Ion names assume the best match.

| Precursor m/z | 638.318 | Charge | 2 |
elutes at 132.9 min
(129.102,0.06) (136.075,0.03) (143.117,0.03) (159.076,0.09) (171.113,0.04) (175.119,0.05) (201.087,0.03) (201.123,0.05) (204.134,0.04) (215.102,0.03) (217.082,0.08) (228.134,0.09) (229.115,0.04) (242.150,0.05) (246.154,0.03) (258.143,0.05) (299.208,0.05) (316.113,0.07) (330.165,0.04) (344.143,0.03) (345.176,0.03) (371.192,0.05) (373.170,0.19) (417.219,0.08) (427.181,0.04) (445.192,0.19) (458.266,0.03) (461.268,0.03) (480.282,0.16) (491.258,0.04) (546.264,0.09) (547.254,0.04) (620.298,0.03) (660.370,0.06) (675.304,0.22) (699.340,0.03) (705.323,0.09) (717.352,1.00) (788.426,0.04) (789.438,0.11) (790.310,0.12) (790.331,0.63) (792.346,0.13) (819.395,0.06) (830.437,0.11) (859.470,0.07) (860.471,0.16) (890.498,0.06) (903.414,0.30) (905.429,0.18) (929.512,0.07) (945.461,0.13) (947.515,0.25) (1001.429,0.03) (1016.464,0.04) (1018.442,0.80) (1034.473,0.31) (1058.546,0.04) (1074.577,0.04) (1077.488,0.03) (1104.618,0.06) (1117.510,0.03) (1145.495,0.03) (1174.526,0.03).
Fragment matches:
y1: 175.119
b2: 242.150
b3: 371.192
y5: 547.254
y7: 705.323
y8: 792.346
y9: 905.429
y10-H2O: 1016.464
y10: 1034.473
y11-NH3: 1145.495
Peptide matches:
1. LQELSSAAGEDR (confidence 40%)
2. LQELASSAGEDR (confidence 40%)
Measured neutral mass: 1274.621 Da

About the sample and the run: Source species: Schaalia odontolytica. The study asks how association with the ultrasmall epibiont Saccharibacteria (TM7) changes its host bacterium Schaalia odontolytica XH001 and its ability to induce periodontal inflammation. Cell wall proteomes of XH001 cultures with and without the TM7 epibiont (5 biological replicates each) were compared by nanoLC-MS/MS. enzyme=trypsin. Mass spectrometer: Orbitrap Fusion.